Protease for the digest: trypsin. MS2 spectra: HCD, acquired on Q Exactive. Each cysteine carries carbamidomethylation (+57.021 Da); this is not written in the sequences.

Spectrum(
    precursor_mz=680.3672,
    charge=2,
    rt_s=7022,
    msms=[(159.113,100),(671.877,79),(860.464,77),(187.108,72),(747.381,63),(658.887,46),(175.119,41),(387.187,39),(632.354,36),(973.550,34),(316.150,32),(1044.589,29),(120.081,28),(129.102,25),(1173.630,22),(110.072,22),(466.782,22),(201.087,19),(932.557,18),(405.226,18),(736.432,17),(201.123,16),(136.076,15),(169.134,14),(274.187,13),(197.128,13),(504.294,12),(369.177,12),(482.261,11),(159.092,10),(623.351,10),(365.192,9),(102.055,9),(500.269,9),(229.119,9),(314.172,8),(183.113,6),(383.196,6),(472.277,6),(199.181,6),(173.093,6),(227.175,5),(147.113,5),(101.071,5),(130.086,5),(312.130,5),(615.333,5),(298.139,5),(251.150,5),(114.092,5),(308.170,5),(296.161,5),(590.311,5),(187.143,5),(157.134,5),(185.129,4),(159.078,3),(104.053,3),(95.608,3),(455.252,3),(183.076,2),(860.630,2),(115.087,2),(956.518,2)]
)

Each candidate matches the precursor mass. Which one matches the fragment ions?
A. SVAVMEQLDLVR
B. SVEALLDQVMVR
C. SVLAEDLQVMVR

Option B: SVEALLDQVMVR. Matched b and y ions stand at 4 for A, 14 for B and 9 for C.

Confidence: near certain, 99%
Peak labels: immonium Q 101.071 | immonium E 102.055 | immonium M 104.053 | internal AL-28 157.134 | a2 159.113 | internal EA-28 173.093 | y1 175.119 | internal EA-18 183.076 | internal AL 185.129 | b2 187.108 | internal LL-28 199.181 | internal EA 201.087 | internal VE-28 201.123 | internal LL 227.175 | internal VE 229.119 | y2 274.187 | internal EAL-18 296.161 | b3-18 298.139 | internal EAL 314.172 | b3 316.150 | y6-18^2 365.192 | b4-18 369.177 | b4 387.187 | y3 405.226 | a5 472.277 | b5-18 482.261 | b5 500.269 | y4 504.294 | y5-17 615.333 | y5 632.354 | y6 747.381 | y7 860.464 | y8-17 956.518 | y8 973.550 | y9 1044.589 | y10 1173.630